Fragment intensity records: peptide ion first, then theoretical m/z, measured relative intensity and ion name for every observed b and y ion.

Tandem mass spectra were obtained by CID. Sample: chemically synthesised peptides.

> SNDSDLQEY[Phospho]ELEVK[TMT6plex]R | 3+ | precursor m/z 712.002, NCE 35
202.0822 (I=2) b2; 266.6920 (I=1) y2^2+; 316.2263 (I=4) y3^2+
317.1092 (I=8) b3; 404.1412 (I=3) b4; 437.2896 (I=8) y5^2+
501.8109 (I=17) y6^2+; 519.1682 (I=9) b5; 532.3768 (I=2) y2
623.3257 (I=41) y7^2+; 631.4453 (I=5) y3; 632.2522 (I=13) b6
751.8763 (I=7) y9^2+; 760.3108 (I=4) b7; 808.4183 (I=83) y10^2+
865.9318 (I=74) y11^2+; 873.5719 (I=3) y5; 889.3534 (I=3) b8
909.4478 (I=100) y12^2+; 966.9613 (I=100) y13^2+; 980.4429 (I=4) b14^2+
1245.6442 (I=1) y7

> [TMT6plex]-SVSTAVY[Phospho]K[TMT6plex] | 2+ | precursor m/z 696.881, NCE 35
317.2022 (I=57) b1; 376.2757 (I=75) y1; 416.2707 (I=92) b2
445.7329 (I=4) y5^2+; 489.2490 (I=6) y6^2+; 503.3027 (I=46) b3
538.7831 (I=1) y7^2+; 604.3503 (I=65) b4; 619.3054 (I=98) y2
675.3875 (I=91) b5; 718.3738 (I=68) y3; 774.4559 (I=53) b6
789.4109 (I=90) y4; 890.4586 (I=67) y5; 977.4906 (I=100) y6
1017.4855 (I=44) b7; 1076.5591 (I=34) y7

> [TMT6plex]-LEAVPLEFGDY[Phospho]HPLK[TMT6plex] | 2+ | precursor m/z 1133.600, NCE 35
343.2543 (I=11) b1; 376.2757 (I=39) y1; 472.2969 (I=50) b2
489.3598 (I=11) y2; 543.3340 (I=64) b3; 569.7784 (I=2) y7^2+
586.4125 (I=46) y3; 642.4024 (I=100) b4; 643.3126 (I=51) y8^2+
707.8339 (I=5) y9^2+; 723.4715 (I=7) y4; 739.4551 (I=7) b5
764.3759 (I=4) y10^2+; 812.9023 (I=15) y11^2+; 840.8972 (I=17) b12^2+
852.5392 (I=22) b6; 862.4365 (I=8) y12^2+; 889.4236 (I=11) b13^2+
897.9551 (I=20) y13^2+; 945.9656 (I=24) b14^2+; 962.4764 (I=9) y14^2+
966.5012 (I=38) y5; 981.5818 (I=39) b7; 1081.5281 (I=19) y6
1185.6716 (I=6) b9; 1285.6179 (I=27) y8; 1300.6986 (I=31) b10
1414.6605 (I=11) y9; 1527.7446 (I=40) y10; 1543.7283 (I=5) b11
1624.7974 (I=81) y11; 1680.7872 (I=15) b12; 1723.8658 (I=5) y12
1777.8400 (I=5) b13; 1794.9030 (I=10) y13; 1890.9241 (I=12) b14
1923.9456 (I=5) y14

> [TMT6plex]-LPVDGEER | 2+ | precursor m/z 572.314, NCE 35
175.1190 (I=9) y1; 304.1616 (I=57) y2; 343.2543 (I=50) b1
440.3070 (I=1) b2; 490.2256 (I=100) y4; 539.3754 (I=9) b3
605.2526 (I=3) y5; 654.4024 (I=100) b4; 704.3210 (I=2) y6
711.4238 (I=5) b5; 801.3737 (I=96) y7; 840.4664 (I=56) b6
969.5090 (I=15) b7

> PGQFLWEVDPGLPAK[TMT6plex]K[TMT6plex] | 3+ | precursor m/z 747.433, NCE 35
283.1401 (I=7) b3; 376.2757 (I=15) y1; 402.7890 (I=4) y3^2+
430.2085 (I=9) b4; 451.3154 (I=37) y4^2+; 507.8574 (I=4) y5^2+
543.2925 (I=13) b5; 642.4080 (I=40) y8^2+; 691.9422 (I=42) y9^2+
729.3719 (I=34) b6; 733.5336 (I=18) y2; 756.4635 (I=22) y10^2+
804.5707 (I=4) y3; 849.5032 (I=100) y11^2+; 858.4145 (I=10) b7
901.6235 (I=7) y4; 906.0452 (I=15) y12^2+; 933.0116 (I=6) b15^2+
957.4828 (I=10) b8; 979.5794 (I=15) y13^2+; 1043.6086 (I=12) y14^2+
1072.5098 (I=31) b9; 1168.7819 (I=3) y7; 1339.6681 (I=7) b12

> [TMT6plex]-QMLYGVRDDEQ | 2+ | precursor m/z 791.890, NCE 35
358.2288 (I=8) b1; 489.2693 (I=8) b2; 539.3074 (I=4) b7^2+
547.7593 (I=1) y9^2+; 596.8209 (I=17) b8^2+; 602.3533 (I=11) b3
654.3344 (I=100) b9^2+; 662.2740 (I=3) y5; 718.8557 (I=47) b10^2+
761.3424 (I=2) y6; 765.4167 (I=10) b4; 818.3639 (I=6) y7
822.4381 (I=7) b5; 921.5065 (I=8) b6; 981.4272 (I=10) y8
1094.5112 (I=7) y9; 1225.5518 (I=11) y10

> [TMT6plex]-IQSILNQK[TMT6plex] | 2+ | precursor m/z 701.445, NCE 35
343.2543 (I=61) b1; 376.2757 (I=41) y1; 471.3128 (I=57) b2
504.3343 (I=33) y2; 530.3217 (I=13) y7^2+; 558.3448 (I=61) b3
618.3773 (I=83) y3; 671.4290 (I=69) b4; 731.4613 (I=100) y4
784.5130 (I=56) b5; 844.5453 (I=39) y5; 898.5559 (I=34) b6
931.5774 (I=77) y6; 1026.6145 (I=25) b7; 1059.6360 (I=94) y7

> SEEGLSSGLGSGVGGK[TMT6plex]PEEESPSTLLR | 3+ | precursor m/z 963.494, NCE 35
346.1245 (I=2) b3; 401.2871 (I=2) y3; 403.1460 (I=2) b4
502.3347 (I=3) y4; 516.2300 (I=4) b5; 589.3668 (I=1) y5
603.2620 (I=4) b6; 629.3197 (I=7) y11^2+; 686.4196 (I=13) y6
690.2941 (I=3) b7; 747.3156 (I=4) b8; 773.4516 (I=13) y7
807.9487 (I=16) y12^2+; 816.4255 (I=58) b16^2+; 836.4594 (I=21) y13^2+
860.3996 (I=12) b9; 864.9519 (I=100) b17^2+; 902.4942 (I=6) y8
914.5043 (I=16) y15^2+; 917.4211 (I=4) b10; 929.4732 (I=9) b18^2+
943.0151 (I=69) y16^2+; 986.5311 (I=35) y17^2+; 993.9945 (I=4) b19^2+
1004.4531 (I=7) b11; 1015.0418 (I=100) y18^2+; 1031.5367 (I=5) y9
1058.5157 (I=8) b20^2+; 1061.4746 (I=3) b12; 1071.5839 (I=15) y19^2+
1100.0946 (I=41) y20^2+; 1102.0319 (I=6) b21^2+; 1143.6106 (I=56) y21^2+
1150.5582 (I=4) b22^2+; 1160.5793 (I=20) y10; 1187.1266 (I=82) y22^2+
1194.0742 (I=2) b23^2+; 1217.5645 (I=5) b14; 1243.6686 (I=7) y23^2+
1244.5980 (I=2) b24^2+; 1257.6321 (I=85) y11; 1272.1793 (I=8) y24^2+
1274.5859 (I=4) b15; 1301.1401 (I=5) b25^2+; 1336.7007 (I=8) y25^2+
1357.6821 (I=16) b26^2+; 1631.8438 (I=2) b16